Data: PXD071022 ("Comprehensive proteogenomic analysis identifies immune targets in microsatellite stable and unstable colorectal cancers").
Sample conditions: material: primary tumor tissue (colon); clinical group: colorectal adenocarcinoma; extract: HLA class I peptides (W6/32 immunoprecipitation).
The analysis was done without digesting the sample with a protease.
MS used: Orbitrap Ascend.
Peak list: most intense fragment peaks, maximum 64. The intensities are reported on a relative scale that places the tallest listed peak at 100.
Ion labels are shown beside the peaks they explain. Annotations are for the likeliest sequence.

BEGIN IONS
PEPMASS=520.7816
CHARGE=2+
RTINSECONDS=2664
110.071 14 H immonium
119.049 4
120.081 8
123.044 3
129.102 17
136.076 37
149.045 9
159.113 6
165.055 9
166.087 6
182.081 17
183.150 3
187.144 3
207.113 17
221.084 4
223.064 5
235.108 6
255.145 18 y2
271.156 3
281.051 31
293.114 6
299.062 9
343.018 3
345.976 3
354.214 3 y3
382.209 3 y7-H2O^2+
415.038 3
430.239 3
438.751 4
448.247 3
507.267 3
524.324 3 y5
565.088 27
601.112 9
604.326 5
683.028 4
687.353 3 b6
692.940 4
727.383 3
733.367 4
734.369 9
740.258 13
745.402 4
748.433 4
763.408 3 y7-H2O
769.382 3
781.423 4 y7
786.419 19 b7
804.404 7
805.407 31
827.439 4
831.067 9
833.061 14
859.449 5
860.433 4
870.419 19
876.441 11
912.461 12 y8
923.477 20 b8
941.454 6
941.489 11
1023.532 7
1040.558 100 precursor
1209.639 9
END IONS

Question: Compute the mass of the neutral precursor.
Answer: That works out to 1039.549 Da: (m/z − 1.00728) × 2.

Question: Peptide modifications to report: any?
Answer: No, nothing to report.

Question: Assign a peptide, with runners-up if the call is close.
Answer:
- KMQEGIVHV (prob. 99%)
Likely also present: VATMRSVNY (2+, m/z 520.76): y1 182.081, b7 745.402, b8 859.449, y7 870.419, y8 941.454